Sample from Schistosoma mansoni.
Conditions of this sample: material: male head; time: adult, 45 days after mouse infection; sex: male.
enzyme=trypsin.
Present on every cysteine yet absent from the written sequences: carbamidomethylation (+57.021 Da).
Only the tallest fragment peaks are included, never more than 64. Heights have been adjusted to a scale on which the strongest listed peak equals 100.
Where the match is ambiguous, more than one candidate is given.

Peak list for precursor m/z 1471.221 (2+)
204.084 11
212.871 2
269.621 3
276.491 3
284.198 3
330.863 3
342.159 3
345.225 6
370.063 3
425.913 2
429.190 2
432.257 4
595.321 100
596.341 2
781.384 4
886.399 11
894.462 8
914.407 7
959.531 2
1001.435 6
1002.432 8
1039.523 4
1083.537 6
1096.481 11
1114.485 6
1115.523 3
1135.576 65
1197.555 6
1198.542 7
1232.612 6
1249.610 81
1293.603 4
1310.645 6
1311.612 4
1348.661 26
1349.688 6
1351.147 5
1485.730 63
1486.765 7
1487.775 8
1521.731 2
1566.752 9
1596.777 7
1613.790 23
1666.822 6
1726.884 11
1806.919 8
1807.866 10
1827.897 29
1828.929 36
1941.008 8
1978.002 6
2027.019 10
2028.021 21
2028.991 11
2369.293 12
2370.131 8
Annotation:
* 345.225 = y3
* 429.190 = internal FGHS
* 432.257 = y4
* 595.321 = y5
* 781.384 = y7
* 886.399 = a9
* 894.462 = y8
* 914.407 = b9
* 1001.435 = b10
* 1135.576 = y11
* 1197.555 = b12-H2O
* 1232.612 = y12-NH3
* 1249.610 = y12
* 1310.645 = b13-H2O
* 1348.661 = y13
* 1485.730 = y14
* 1596.777 = y15-NH3
* 1613.790 = y15
* 1726.884 = y16
* 1941.008 = y18
* 2028.021 = y19
Top hit: LEGGTDFGHSITIQHVNPGSIADYSGLR, 90%
Mods: none
Chemical formula: C128H197N37O43
Monoisotopic mass: 2940.4366 Da
Share of listed intensity explained: 64%
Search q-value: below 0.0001
From protein: Putative pdz and lim domain protein (G4VPH8)
Location: 23-50
Protein's organism: Schistosoma mansoni